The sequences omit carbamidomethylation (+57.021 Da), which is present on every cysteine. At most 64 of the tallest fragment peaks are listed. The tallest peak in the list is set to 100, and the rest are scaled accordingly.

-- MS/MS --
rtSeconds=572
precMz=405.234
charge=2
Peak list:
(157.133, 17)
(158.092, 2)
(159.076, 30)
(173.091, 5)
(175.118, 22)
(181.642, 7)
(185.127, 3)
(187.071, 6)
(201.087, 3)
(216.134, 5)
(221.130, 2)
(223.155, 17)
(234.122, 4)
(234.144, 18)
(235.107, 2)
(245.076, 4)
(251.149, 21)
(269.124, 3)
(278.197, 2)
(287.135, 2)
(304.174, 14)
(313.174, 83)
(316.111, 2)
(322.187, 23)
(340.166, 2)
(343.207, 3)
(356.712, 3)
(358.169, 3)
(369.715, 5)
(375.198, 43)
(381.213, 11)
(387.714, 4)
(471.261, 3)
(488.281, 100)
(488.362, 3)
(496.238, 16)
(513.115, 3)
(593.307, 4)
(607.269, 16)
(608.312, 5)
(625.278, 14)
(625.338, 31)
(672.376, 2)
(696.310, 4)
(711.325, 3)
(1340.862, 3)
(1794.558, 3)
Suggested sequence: ALHLAER
Assignment confidence: near certain, 99%
Modified residues: none
Calculated mass: 808.4555 Da
Protein's organism: Saccharomyces cerevisiae
Neutral mass: 808.453 Da
Fragment annotation: 157.133 a2+, 158.092 y1-NH3+, 173.091 int AE-CO, 175.118 y1+, 185.127 b2+, 201.087 int AE, 223.155 int LH-CO, 251.149 int LH, 287.135 y2-NH3+, 304.174 b3-H2O+, 313.174 y5++, 322.187 b3+, 358.169 y3-NH3+, 369.715 y6++, 375.198 y3+, 488.281 y4+, 608.312 y5-NH3+, 625.338 y5+

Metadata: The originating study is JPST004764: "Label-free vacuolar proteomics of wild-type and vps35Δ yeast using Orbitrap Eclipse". The sample comes from Saccharomyces cerevisiae. Recorded for this sample: strain: BY4741; material: isolated vacuoles; genotype: vps35 deletion; time: stationary phase. The proteins underwent trypsin digestion. MS2 spectra: HCD, acquired on Orbitrap Eclipse.